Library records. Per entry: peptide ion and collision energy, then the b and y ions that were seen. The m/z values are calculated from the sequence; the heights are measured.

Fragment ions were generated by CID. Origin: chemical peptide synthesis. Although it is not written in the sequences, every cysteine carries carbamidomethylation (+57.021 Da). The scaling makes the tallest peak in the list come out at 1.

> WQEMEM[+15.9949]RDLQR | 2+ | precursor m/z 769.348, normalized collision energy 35
303.178 | 0.047 y(2)
315.145 | 0.078 b(2)
416.262 | 1.000 y(3)
417.716 | 0.219 y(6)++
444.188 | 0.062 b(3)
531.289 | 0.172 y(4)
547.758 | 0.250 y(8)++
561.721 | 0.047 b(8)++
575.228 | 0.047 b(4)
612.279 | 0.094 y(9)++
618.263 | 0.047 b(9)++
676.308 | 0.109 y(10)++
682.292 | 0.078 b(10)++
687.390 | 0.094 y(5)
704.271 | 0.094 b(5)
834.425 | 0.125 y(6)
1007.407 | 0.078 b(7)
1122.434 | 0.656 b(8)
1235.518 | 0.047 b(9)
1363.577 | 0.141 b(10)

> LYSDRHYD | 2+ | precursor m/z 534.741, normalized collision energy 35
277.155 | 0.160 b(2)
295.638 | 0.020 y(4)++
297.108 | 0.250 y(2)
364.187 | 0.030 b(3)
386.690 | 0.130 b(6)++
396.667 | 0.270 y(6)++
434.167 | 0.100 y(3)
468.222 | 1.000 b(7)++
478.199 | 0.660 y(7)++
479.214 | 0.090 b(4)
590.268 | 0.220 y(4)
635.315 | 0.060 b(5)
705.295 | 0.100 y(5)
772.374 | 0.540 b(6)
792.327 | 0.920 y(6)
955.390 | 0.070 y(7)

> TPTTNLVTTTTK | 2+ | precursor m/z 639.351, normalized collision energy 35
199.108 | 0.090 b(2)
248.160 | 0.040 y(2)
300.155 | 0.030 b(3)
349.208 | 0.090 y(3)
401.203 | 0.050 b(4)
450.256 | 0.210 y(4)
489.777 | 0.020 y(9)++
515.246 | 0.090 b(5)
540.301 | 0.100 y(10)++
551.304 | 0.630 y(5)
588.827 | 1.000 y(11)++
628.330 | 0.120 b(6)
650.372 | 0.670 y(6)
727.398 | 0.100 b(7)
763.456 | 0.360 y(7)
828.446 | 0.040 b(8)
877.499 | 0.660 y(8)
929.494 | 0.020 b(9)
978.547 | 0.470 y(9)
1079.594 | 0.530 y(10)
1176.647 | 0.020 y(11)